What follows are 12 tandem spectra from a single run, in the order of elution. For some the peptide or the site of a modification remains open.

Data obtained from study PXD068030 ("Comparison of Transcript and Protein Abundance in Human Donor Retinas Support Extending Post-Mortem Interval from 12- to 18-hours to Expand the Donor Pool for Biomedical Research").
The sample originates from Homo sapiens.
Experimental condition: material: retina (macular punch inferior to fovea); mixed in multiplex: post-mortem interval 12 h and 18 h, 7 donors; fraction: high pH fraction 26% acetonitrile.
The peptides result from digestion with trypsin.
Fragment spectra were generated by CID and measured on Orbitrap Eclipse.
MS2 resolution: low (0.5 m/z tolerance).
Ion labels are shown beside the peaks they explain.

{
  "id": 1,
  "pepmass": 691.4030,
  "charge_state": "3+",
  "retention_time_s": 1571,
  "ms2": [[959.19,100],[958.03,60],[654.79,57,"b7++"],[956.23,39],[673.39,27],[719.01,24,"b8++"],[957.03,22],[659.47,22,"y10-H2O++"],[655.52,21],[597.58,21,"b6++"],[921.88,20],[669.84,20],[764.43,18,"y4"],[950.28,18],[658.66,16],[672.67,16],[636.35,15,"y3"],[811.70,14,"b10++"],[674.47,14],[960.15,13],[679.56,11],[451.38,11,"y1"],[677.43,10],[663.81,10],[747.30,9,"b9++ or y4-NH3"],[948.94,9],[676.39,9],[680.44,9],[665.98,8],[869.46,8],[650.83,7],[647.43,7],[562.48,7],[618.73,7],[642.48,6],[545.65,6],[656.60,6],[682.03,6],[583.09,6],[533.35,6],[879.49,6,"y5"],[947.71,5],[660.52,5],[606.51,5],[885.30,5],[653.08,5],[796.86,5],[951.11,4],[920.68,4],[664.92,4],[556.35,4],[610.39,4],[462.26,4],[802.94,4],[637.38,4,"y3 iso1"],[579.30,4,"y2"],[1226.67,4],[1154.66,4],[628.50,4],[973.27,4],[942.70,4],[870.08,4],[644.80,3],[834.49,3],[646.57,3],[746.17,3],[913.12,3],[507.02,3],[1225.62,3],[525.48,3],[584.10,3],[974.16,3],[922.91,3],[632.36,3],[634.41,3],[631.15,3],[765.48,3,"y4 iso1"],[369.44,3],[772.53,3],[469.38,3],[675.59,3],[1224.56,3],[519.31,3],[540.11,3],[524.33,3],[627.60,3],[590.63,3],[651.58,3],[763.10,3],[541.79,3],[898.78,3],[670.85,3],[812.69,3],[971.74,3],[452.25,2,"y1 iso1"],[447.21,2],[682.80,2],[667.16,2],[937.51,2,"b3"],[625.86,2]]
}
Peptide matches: {"(tmtpro)-K(tmtpro)AEGAQN(deam)QGQK(tmtpro)": 0.98}
Modifications: a TMTpro tag on the N-terminus, a TMTpro tag on K1, deamidation on N7 and a TMTpro tag on K11
Molecular formula: C70[13C]21H153N19[15N]6O28
Intensity explained: 23%
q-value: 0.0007

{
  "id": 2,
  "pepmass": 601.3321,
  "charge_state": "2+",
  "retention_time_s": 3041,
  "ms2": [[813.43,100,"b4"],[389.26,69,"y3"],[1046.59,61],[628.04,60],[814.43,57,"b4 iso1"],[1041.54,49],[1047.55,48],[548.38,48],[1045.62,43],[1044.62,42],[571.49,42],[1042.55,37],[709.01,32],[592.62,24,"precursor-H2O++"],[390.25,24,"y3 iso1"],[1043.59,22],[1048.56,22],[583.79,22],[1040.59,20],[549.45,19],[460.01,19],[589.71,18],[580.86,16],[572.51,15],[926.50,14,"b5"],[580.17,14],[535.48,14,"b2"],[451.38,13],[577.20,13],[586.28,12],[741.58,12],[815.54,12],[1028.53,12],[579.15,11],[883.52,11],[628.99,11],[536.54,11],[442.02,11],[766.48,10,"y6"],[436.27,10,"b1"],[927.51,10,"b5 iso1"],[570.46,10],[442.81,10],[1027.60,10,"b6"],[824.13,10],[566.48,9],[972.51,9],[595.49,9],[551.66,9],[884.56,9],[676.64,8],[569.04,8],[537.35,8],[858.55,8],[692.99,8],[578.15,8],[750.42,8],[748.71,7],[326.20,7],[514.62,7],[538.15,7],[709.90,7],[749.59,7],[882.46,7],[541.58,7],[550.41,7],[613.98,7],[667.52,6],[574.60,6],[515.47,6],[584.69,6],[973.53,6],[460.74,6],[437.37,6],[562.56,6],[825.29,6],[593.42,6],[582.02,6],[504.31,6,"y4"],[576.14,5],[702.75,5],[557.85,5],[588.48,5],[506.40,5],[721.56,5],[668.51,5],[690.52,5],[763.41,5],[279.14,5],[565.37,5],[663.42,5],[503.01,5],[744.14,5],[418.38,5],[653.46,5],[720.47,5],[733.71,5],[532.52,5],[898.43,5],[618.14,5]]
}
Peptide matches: {"(tmtpro)-MVYDITR": 0.75}

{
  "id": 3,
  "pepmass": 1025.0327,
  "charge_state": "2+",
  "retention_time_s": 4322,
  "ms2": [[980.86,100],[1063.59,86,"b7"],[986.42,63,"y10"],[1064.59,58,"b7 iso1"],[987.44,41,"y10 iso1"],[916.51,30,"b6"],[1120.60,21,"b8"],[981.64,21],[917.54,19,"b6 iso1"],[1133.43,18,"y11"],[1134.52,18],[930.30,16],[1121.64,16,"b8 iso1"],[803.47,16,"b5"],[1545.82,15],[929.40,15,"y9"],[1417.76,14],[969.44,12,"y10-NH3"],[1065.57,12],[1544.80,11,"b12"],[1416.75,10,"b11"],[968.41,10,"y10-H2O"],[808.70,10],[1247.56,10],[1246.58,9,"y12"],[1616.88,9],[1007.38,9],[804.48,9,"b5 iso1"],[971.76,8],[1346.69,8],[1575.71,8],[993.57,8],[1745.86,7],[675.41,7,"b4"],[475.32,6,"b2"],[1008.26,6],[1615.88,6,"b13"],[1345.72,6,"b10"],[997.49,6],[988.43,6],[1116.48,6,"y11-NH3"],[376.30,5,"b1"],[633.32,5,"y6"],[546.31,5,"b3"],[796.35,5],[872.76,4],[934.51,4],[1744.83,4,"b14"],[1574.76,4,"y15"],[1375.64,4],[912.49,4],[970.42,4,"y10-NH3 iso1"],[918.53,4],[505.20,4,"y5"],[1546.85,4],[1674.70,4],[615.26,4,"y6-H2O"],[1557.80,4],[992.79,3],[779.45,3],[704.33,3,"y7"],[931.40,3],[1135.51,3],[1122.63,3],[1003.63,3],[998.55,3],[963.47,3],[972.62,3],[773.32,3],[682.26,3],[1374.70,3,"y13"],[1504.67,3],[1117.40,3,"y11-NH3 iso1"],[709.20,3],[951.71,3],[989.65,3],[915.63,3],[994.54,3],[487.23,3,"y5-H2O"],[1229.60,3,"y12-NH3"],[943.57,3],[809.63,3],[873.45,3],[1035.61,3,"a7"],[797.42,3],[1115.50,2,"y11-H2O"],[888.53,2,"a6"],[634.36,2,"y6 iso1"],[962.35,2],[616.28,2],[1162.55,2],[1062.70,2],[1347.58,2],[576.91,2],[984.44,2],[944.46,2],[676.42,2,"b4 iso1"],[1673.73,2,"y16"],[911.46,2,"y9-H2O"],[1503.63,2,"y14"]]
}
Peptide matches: {"(tmtpro)-AVAEQLFGPQAQAENTA": 0.99}
Modifications: a TMTpro tag on the N-terminus
Molecular formula: C83[13C]7H142N22[15N]2O30
Intensity explained: 57%
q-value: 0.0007
Specificity: one end was not made by the enzyme

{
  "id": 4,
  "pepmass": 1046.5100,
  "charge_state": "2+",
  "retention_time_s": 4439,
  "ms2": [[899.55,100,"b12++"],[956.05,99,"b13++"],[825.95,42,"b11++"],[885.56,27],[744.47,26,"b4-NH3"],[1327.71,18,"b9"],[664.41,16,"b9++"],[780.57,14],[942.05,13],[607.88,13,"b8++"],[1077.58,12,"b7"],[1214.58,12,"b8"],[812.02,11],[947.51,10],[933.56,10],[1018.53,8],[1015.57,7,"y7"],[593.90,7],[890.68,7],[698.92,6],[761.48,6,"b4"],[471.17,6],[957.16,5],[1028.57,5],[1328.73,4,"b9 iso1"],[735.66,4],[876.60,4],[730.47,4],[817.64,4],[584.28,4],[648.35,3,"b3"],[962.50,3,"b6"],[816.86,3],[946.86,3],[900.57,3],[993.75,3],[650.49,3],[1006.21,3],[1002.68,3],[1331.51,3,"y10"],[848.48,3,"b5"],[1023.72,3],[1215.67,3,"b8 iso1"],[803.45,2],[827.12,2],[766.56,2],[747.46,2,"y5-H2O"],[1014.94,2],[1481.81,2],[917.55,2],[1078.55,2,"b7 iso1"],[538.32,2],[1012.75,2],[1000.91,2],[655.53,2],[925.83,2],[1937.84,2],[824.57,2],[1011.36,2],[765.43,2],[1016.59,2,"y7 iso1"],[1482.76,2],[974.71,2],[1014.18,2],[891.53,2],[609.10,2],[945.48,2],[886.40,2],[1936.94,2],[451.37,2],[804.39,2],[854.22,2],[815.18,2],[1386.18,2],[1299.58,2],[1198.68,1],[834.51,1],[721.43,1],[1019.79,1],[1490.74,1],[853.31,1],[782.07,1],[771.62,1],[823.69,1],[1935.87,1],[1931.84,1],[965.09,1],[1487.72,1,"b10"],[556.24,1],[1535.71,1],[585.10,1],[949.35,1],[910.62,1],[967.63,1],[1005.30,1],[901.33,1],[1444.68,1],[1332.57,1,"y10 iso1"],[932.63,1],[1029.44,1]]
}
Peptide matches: {"(tmtpro)-SQQLSNDHIC(cam)YFLY": 0.99}
Modifications: a TMTpro tag on the N-terminus and carbamidomethylation on C10
Molecular formula: C88[13C]7H139N21[15N]2O28S
Intensity explained: 60%
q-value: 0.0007
Specificity: one end was not made by the enzyme

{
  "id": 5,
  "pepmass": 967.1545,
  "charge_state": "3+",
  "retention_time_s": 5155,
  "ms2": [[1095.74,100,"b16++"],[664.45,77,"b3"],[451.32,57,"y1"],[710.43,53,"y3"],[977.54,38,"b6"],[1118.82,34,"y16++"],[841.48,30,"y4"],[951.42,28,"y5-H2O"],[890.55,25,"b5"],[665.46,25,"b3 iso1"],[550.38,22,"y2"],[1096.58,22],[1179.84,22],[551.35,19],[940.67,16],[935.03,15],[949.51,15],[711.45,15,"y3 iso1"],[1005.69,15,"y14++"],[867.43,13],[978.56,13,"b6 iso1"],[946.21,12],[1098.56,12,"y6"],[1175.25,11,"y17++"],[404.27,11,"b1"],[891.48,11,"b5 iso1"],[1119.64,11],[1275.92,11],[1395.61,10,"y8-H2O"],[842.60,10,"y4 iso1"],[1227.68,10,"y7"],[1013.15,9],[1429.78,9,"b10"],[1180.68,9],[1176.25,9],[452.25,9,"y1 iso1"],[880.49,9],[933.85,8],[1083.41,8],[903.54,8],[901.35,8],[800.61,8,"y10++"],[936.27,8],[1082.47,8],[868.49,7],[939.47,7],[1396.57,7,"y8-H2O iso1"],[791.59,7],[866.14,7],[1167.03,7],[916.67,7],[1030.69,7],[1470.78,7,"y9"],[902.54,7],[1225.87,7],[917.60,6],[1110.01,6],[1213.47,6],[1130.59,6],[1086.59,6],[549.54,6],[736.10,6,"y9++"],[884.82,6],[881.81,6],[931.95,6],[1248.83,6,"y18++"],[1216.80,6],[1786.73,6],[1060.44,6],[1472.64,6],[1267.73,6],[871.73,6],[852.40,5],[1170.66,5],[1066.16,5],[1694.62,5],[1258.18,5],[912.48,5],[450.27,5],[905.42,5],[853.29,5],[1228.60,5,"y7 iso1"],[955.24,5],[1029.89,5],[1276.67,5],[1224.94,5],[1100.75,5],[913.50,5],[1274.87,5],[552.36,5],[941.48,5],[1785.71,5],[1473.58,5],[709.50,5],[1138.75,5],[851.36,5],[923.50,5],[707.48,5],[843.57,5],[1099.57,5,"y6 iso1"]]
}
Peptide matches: {"(tmtpro)-VFLPESPPEEGWEEQMC(cam)VK(tmtpro)": 0.99}
Modifications: a TMTpro tag on the N-terminus, carbamidomethylation on C17 and a TMTpro tag on K19
Molecular formula: C118[13C]14H201N25[15N]4O39S2
Intensity explained: 56%
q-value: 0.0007
Specificity: one end was not made by the enzyme

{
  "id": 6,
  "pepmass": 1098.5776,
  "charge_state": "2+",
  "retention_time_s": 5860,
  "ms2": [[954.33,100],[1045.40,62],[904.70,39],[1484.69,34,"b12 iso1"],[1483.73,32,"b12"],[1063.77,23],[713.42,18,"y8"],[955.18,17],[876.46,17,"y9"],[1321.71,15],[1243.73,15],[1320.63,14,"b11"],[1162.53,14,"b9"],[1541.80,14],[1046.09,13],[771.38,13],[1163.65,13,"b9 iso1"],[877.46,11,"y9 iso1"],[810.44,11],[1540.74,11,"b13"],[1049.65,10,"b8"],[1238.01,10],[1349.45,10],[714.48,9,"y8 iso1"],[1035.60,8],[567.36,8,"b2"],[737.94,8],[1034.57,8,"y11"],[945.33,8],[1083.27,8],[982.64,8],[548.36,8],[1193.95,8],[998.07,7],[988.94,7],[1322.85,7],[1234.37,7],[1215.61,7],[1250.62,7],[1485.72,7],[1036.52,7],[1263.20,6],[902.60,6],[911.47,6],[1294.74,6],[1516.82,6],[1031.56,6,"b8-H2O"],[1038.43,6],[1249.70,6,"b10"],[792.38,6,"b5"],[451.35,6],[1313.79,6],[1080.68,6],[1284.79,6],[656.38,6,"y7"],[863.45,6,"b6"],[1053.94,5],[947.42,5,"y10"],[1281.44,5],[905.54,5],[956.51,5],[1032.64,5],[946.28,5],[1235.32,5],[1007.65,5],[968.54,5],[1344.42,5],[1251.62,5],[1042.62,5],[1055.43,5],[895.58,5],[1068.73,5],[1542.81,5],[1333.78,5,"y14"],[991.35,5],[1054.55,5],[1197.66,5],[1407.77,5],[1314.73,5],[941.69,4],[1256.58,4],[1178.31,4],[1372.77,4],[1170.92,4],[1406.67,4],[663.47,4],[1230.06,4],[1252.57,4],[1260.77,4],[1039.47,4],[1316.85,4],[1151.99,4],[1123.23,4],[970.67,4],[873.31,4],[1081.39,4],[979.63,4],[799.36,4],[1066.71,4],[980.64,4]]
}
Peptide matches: {"(tmtpro)-DFPGAAGEISAYGPGLVSIA": 0.90}
Modifications: a TMTpro tag on the N-terminus
Molecular formula: C94[13C]7H155N21[15N]2O31
Intensity explained: 25%
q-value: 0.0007
Specificity: one end was not made by the enzyme

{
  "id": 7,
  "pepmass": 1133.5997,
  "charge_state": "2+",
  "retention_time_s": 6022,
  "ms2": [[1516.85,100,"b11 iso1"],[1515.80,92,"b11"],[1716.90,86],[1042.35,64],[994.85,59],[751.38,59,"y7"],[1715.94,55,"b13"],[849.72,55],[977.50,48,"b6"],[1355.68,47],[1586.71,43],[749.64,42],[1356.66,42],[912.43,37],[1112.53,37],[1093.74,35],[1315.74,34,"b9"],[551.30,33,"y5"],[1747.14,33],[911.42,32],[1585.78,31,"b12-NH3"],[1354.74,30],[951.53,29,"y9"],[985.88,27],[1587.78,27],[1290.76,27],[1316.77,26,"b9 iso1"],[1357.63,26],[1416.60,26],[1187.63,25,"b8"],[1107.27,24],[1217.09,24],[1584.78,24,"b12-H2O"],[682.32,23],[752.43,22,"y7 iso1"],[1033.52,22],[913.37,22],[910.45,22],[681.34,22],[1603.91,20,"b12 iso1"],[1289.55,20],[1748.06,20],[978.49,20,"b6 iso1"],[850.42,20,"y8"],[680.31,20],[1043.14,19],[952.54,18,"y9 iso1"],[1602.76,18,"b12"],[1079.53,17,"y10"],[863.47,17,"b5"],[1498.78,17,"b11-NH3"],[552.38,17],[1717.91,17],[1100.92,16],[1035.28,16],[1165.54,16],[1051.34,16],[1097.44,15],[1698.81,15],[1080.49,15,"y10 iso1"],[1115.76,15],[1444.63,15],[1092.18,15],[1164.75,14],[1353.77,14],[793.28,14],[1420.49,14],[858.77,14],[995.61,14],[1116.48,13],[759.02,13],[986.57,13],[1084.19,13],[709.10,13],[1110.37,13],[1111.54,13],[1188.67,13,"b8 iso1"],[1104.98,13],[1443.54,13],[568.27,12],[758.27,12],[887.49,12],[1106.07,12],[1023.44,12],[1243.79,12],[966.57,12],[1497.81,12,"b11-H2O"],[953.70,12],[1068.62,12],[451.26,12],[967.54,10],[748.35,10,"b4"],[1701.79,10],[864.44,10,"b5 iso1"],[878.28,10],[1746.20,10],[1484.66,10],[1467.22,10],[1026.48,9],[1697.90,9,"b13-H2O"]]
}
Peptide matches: {"(tmtpro)-SENLDNPIQTVSLGQSLF": 0.99}
Modifications: a TMTpro tag on the N-terminus
Molecular formula: C93[13C]7H161N23[15N]2O34
Intensity explained: 34%
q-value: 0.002
Specificity: one end was not made by the enzyme

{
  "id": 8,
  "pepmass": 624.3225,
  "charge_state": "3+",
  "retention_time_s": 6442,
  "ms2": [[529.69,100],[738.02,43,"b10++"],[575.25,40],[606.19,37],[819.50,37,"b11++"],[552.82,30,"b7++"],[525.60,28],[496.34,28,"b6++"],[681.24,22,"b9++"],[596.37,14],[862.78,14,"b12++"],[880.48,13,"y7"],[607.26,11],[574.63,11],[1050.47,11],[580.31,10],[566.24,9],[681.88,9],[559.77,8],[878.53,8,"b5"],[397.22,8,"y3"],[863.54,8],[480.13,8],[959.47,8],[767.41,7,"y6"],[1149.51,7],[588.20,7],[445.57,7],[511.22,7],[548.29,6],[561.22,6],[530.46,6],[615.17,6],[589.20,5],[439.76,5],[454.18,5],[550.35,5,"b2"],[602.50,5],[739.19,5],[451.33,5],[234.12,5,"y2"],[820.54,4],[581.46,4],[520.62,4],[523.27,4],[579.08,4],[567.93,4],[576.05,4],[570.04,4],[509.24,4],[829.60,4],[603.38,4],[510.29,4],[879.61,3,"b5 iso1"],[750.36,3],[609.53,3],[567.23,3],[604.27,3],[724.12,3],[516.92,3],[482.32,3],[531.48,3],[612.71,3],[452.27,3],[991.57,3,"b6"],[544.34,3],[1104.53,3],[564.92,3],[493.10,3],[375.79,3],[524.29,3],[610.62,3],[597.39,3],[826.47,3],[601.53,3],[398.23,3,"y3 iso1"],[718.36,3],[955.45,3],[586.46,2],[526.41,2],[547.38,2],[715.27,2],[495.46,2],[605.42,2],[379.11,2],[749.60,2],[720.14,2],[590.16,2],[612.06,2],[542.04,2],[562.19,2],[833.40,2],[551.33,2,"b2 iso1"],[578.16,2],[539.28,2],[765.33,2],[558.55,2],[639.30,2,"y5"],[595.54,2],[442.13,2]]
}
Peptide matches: {"(tmtpro)-NMAEQIIQEIYSQ": 0.90}
Modifications: a TMTpro tag on the N-terminus
Molecular formula: C75[13C]7H132N18[15N]2O27S
Intensity explained: 30%
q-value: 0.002
Specificity: one end was not made by the enzyme

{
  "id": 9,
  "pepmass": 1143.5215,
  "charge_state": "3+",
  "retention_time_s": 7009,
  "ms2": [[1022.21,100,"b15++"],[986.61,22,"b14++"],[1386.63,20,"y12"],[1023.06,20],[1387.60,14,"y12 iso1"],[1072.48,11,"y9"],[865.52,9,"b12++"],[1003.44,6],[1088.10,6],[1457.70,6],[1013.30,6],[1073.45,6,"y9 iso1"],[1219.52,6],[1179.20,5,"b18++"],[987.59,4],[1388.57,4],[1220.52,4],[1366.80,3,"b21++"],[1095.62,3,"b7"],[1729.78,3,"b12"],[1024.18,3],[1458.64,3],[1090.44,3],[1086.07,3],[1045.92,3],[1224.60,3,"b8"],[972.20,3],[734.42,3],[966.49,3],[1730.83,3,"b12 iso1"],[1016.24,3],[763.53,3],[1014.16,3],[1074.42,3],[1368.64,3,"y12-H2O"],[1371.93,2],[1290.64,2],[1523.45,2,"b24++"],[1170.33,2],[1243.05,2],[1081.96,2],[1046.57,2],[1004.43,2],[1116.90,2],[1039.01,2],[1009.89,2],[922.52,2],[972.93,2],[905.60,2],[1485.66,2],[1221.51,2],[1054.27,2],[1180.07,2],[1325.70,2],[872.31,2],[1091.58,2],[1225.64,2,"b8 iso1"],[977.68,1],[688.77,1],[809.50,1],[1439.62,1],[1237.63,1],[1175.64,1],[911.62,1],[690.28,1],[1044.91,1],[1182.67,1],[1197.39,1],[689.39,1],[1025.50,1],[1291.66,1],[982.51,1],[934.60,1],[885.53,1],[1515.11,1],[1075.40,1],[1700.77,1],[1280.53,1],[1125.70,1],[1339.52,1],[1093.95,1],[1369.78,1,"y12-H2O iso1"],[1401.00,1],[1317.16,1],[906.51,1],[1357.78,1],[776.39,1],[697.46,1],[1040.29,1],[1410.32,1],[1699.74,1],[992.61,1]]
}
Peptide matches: {"(tmtpro)-GFSQEELETC(cam)MINQAPGC(cam)PDYSILSFM": 0.90}
Modifications: a TMTpro tag on the N-terminus, carbamidomethylation on C10 and carbamidomethylation on C18
Molecular formula: C142[13C]7H227N33[15N]2O49S4
Intensity explained: 55%
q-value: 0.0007
Specificity: one end was not made by the enzyme

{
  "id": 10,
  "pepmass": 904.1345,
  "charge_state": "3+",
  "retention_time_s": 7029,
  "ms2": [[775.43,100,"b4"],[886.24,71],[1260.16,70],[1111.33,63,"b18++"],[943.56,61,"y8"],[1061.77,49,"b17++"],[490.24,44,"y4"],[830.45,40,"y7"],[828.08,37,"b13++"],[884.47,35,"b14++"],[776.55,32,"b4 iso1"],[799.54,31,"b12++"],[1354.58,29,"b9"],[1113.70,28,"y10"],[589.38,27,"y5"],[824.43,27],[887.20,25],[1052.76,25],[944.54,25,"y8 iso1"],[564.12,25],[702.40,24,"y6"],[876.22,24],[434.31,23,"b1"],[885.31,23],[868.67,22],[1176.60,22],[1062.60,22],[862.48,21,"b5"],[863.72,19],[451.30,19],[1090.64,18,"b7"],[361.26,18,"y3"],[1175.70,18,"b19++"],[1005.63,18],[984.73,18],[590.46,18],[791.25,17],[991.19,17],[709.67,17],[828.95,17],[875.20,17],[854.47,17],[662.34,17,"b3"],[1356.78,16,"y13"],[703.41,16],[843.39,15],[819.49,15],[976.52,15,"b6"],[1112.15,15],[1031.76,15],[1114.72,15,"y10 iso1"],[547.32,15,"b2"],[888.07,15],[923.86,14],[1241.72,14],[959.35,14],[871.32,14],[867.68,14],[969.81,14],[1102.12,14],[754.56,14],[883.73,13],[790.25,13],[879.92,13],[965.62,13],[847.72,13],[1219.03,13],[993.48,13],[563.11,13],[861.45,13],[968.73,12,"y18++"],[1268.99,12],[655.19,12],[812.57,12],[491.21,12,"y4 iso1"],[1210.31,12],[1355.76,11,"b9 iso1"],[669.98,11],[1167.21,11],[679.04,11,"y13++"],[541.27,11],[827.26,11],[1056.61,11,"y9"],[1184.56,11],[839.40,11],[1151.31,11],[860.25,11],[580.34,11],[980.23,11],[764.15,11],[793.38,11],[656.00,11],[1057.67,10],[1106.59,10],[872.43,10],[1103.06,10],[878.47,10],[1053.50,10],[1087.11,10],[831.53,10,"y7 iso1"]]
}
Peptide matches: {"(tmtpro)-ELDLSNNC(triox)LGDAGILQLVESVR": 0.90}
Modifications: a TMTpro tag on the N-terminus and trioxidation on C8
Molecular formula: C107[13C]7H193N29[15N]2O42S
Intensity explained: 44%
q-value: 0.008

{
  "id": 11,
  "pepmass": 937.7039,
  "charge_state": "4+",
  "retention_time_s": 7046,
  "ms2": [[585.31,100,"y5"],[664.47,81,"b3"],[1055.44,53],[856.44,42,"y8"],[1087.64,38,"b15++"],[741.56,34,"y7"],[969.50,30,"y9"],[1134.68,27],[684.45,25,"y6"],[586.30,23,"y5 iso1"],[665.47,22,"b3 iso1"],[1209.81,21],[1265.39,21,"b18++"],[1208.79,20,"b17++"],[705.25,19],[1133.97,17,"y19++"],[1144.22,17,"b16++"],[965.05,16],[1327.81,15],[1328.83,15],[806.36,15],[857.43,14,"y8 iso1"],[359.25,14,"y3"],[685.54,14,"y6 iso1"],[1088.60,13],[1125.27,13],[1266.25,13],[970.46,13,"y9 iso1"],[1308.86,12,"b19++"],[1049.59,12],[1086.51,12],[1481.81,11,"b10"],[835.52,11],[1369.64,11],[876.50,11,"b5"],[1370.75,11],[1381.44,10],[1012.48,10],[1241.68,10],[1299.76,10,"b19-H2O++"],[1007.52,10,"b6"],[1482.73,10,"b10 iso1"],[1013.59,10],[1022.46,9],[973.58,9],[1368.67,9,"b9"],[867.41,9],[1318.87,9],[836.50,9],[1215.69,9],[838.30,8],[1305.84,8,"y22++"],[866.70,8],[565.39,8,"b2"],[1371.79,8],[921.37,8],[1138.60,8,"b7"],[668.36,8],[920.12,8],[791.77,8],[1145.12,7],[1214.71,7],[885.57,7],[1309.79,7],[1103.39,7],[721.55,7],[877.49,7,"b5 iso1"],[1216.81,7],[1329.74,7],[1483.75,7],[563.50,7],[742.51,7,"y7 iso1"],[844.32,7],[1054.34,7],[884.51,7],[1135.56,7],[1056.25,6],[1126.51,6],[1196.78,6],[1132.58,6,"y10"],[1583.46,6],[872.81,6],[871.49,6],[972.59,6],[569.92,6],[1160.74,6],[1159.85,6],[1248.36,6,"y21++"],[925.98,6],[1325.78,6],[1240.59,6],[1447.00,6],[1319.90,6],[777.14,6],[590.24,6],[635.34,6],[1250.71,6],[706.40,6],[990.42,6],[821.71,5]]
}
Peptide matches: {"(tmtpro)-FLVPDMMDDIC(cam)QEQFLELSYLN(deam)GVPEPSR": 0.80}

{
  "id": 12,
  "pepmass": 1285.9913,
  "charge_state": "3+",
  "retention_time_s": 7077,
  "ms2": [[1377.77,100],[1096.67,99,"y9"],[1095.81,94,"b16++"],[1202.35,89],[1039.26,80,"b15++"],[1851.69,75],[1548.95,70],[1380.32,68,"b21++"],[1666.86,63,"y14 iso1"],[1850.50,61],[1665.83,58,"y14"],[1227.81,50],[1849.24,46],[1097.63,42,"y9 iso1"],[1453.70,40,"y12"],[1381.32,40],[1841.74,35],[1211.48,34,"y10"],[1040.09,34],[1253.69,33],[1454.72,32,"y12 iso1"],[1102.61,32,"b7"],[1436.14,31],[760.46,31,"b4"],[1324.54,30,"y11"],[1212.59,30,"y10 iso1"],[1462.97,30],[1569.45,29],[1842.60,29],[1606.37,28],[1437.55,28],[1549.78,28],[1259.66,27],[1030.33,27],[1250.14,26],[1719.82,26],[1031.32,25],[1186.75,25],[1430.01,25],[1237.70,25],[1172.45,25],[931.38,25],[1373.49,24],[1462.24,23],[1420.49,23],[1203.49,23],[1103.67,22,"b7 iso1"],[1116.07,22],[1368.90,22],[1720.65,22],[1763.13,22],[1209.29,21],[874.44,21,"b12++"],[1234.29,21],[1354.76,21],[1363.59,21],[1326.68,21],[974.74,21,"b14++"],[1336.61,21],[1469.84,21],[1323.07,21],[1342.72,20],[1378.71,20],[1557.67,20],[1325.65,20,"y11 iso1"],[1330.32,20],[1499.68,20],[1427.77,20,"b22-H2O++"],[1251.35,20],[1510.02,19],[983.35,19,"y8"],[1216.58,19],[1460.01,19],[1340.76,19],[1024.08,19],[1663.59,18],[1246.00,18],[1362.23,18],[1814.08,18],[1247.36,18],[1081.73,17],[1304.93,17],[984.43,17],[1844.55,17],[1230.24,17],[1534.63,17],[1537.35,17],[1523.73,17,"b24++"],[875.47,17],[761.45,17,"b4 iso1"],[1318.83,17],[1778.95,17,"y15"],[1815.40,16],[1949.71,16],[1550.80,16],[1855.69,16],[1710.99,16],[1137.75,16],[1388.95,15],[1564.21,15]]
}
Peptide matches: {"(tmtpro)-ILNDVQDRFEVNISELPDEIDISSYIEQTR selected as M+1": 0.35, "(tmtpro)-ILNDVQDRFEVN(deam)ISELPDEIDISSYIEQTR": 0.30, "(tmtpro)-ILNDVQDRFEVNISELPDEIDISSYIEQ(deam)TR": 0.10}